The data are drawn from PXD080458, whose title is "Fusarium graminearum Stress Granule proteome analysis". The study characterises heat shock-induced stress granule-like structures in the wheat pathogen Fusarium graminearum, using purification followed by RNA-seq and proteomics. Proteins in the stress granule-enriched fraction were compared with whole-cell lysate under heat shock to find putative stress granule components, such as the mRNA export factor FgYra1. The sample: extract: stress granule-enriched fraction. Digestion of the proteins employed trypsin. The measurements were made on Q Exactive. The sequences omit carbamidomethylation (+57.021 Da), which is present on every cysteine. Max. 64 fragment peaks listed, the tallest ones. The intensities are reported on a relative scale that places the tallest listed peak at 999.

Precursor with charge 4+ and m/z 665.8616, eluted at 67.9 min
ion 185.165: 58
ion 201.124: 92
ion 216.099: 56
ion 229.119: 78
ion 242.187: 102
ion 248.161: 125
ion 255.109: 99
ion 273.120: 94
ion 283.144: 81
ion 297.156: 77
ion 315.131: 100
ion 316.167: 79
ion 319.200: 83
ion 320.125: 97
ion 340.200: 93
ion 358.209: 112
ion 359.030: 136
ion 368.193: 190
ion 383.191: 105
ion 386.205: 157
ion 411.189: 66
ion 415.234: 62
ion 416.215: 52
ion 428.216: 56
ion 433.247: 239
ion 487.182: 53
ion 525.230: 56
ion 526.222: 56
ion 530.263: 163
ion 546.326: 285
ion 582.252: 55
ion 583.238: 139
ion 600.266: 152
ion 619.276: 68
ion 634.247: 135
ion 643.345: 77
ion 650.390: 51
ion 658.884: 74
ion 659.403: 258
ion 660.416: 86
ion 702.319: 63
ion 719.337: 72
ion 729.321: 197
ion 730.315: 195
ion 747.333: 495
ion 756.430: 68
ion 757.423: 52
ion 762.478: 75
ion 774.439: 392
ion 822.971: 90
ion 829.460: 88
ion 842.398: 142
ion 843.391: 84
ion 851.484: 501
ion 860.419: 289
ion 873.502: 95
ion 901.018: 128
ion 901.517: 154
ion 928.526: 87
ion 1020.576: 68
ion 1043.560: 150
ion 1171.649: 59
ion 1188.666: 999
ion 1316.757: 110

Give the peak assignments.
201.124: internal SL
216.099: internal GAS
229.119: internal DI
242.187: internal LK
248.161: y2
273.120: internal GGAS
315.131: b3
316.167: internal PAF
319.200: y3
320.125: internal DGF
411.189: b4-NH3
415.234: y4-H2O
416.215: y4-NH3
428.216: b4
525.230: b5-H2O
530.263: internal PAFVD
546.326: y5
582.252: b6-H2O
583.238: b6-NH3
600.266: b6
643.345: internal PAFVDI
658.884: y12++
719.337: a7
729.321: b7-H2O
747.333: b7
756.430: y7-H2O
774.439: y7
822.971: y16++
843.391: b8-NH3
851.484: y17++
860.419: b8
873.502: y8
901.018: y18++
901.517: y18++ isotope
1020.576: y9
1171.649: y11-NH3
1188.666: y11
1316.757: y12

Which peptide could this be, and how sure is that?
* QADIDGFLVGGASLKPAFVDIINATK, probability 0.99

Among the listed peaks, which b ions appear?
b3, b4, b6, b7 and b8.